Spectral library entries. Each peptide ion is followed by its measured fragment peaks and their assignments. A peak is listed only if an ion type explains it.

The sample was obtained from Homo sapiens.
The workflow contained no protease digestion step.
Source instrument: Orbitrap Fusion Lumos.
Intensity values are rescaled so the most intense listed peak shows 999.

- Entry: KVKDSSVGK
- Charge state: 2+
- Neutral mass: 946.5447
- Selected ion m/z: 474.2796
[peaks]
129.102 (116) <y1-H2O>
147.112 (17) <y1>
186.122 (11) <y2-H2O>
204.134 (40) <y2>
228.169 (19) <b2>
360.696 (15) <y7 2+>
453.278 (11) <b4-H2O>
465.271 (22) <parent-H2O 2+>
477.265 (21) <y5>
592.292 (53) <y6>
720.387 (164) <y7>
744.421 (27) <b7>
801.446 (24) <b8>
819.457 (136) <y8>
947.548 (999) <parent>
$$$$
Posterior probability: 99%

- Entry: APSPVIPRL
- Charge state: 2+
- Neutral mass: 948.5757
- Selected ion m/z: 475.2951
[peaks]
132.101 (23) <y1>
141.102 (101) <a2>
157.097 (38) <internal-PS-CO>
169.097 (100) <b2>
169.133 (14) <internal-PV-CO>
185.091 (57) <internal-PS>
197.128 (23) <internal-PV>
256.129 (69) <b3>
382.243 (64) <y7-H2O 2+>
385.254 (81) <y3>
391.249 (47) <y7 2+>
498.339 (119) <y4>
597.408 (96) <y5>
694.460 (999) <y6>
781.492 (509) <y7>
878.547 (188) <y8>
$$$$
Posterior probability: 99%